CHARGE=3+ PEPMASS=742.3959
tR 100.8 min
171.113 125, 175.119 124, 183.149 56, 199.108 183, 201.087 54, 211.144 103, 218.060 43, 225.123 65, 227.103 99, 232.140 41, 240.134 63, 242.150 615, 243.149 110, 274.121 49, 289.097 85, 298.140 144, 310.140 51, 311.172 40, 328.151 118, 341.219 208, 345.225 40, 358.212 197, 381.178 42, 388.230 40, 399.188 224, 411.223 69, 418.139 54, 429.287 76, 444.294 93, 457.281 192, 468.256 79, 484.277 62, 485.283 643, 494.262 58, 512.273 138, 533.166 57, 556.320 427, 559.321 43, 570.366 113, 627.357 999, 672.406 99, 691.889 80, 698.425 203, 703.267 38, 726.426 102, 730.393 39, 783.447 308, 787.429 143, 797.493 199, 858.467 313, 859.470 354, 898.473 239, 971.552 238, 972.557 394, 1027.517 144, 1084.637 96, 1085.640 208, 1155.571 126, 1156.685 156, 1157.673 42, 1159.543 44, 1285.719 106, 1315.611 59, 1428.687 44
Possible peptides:
#1 IQVPLFVLC[Carbamidomethyl]GAEDGVAAPAAAR 99%
Elemental formula: C99H161N27O29S; Calculated mass: 2224.1674 Da; Error: -0.7 ppm; Cleavages seen: 15 of 21; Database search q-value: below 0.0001; Species: Myxococcus xanthus; Order not shown by the fragments: I1-Q2, P4-F6, G10-A11
Peak assignments:
171.113 125 "internal VA", 175.119 124 "y1", 183.149 56 "internal PL-CO", 199.108 183 "unassigned", 201.087 54 "internal AE", 211.144 103 "internal PL", 218.060 43 "internal C[Carbamidomethyl]G", 225.123 65 "b2-NH3", 227.103 99 "unassigned", 232.140 41 "unassigned", 240.134 63 "internal AAP", 242.150 615 "b2", 243.149 110 "unassigned", 274.121 49 "internal LC[Carbamidomethyl]", 289.097 85 "internal C[Carbamidomethyl]GA", 298.140 144 "unassigned", 310.140 51 "unassigned", 311.172 40 "internal AAPA", 328.151 118 "unassigned", 341.219 208 "b3", 345.225 40 "unassigned", 358.212 197 "internal PLF", 381.178 42 "unassigned", 388.230 40 "y4", 399.188 224 "unassigned", 411.223 69 "unassigned", 418.139 54 "internal C[Carbamidomethyl]GAE", 429.287 76 "unassigned", 444.294 93 "unassigned", 457.281 192 "internal VPLF", 468.256 79 "y5-NH3", 484.277 62 "unassigned", 485.283 643 "y5", 494.262 58 "unassigned", 512.273 138 "unassigned", 533.166 57 "unassigned", 556.320 427 "y6", 559.321 43 "unassigned", 570.366 113 "internal PLFVL", 627.357 999 "y7", 672.406 99 "unassigned", 691.889 80 "unassigned", 698.425 203 "b6", 703.267 38 "unassigned", 726.426 102 "y8", 730.393 39 "internal PLFVLC[Carbamidomethyl]", 783.447 308 "y9", 787.429 143 "unassigned", 797.493 199 "b7", 858.467 313 "unassigned", 859.470 354 "unassigned", 898.473 239 "y10", 971.552 238 "unassigned", 972.557 394 "unassigned", 1027.517 144 "y11", 1084.637 96 "unassigned", 1085.640 208 "unassigned", 1155.571 126 "y13", 1156.685 156 "unassigned", 1157.673 42 "unassigned", 1159.543 44 "unassigned", 1285.719 106 "unassigned", 1315.611 59 "y14", 1428.687 44 "y15"
Probable co-eluting peptide: TPEALLADLDVLGR (2+, m/z 741.91): 199.108 [b2], 232.140 [y2], 328.151 [b3], 345.225 [y3], 399.188 [b4], 444.294 [y4], 512.273 [b5], 559.321 [y5], 672.406 [y6], 787.429 [y7], 858.467 [y8], 971.552 [y9], 1084.637 [y10]

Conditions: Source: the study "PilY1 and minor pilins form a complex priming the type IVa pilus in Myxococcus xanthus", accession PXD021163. The origin of the sample is Myxococcus xanthus DK 1622. Recorded for this sample: strain: DK1622 derivative. Enzyme: trypsin. Instrument of acquisition: Q Exactive.